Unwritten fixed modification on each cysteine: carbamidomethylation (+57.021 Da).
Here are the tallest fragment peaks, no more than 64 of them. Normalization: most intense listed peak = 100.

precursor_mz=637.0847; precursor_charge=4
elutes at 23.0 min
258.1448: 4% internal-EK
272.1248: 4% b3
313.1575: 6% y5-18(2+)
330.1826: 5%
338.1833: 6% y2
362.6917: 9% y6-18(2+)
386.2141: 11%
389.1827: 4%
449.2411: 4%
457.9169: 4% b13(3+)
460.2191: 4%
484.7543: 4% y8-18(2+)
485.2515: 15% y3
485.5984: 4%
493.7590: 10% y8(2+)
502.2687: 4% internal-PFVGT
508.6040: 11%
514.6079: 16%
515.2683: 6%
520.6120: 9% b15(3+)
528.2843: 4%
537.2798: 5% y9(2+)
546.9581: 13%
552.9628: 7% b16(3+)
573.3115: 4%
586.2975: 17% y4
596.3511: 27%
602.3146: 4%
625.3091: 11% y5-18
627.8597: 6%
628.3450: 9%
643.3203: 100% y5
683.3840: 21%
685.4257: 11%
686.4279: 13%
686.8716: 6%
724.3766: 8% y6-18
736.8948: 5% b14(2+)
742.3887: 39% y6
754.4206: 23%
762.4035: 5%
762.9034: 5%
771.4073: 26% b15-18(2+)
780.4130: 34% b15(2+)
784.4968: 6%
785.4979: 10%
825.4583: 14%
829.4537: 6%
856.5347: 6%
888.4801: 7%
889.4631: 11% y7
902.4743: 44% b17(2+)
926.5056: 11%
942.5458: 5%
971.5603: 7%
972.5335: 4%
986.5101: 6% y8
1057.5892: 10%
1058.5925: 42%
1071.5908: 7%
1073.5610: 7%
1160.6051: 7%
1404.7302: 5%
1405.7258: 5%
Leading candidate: AAEKPVEKPGHQVTSPFVGTFYR
Confidence in the match: 99%
Modifications: none | Intensity explained: 51% | Bond coverage: 10 of 22 | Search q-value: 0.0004 | Measured neutral mass: 2544.310 Da | Specificity: one end was not made by the enzyme | Stretches of unproven order: A1-E3, K4-V13, Y22-R23

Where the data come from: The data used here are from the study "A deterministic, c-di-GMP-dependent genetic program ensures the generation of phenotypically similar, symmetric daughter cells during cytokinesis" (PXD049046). The biological material was derived from Myxococcus xanthus. Conditions of this sample: material: cells; treatment: biotin 100 µM and cephalexin 35 µg/ml; time: 4 h; medium: 1% CTT liquid medium; extract: streptavidin enrichment of biotinylated proteins, on-bead tryptic digest. Proteins were proteolysed with trypsin. The measurements used Orbitrap Exploris 480 as the mass spectrometer and HCD for fragmentation.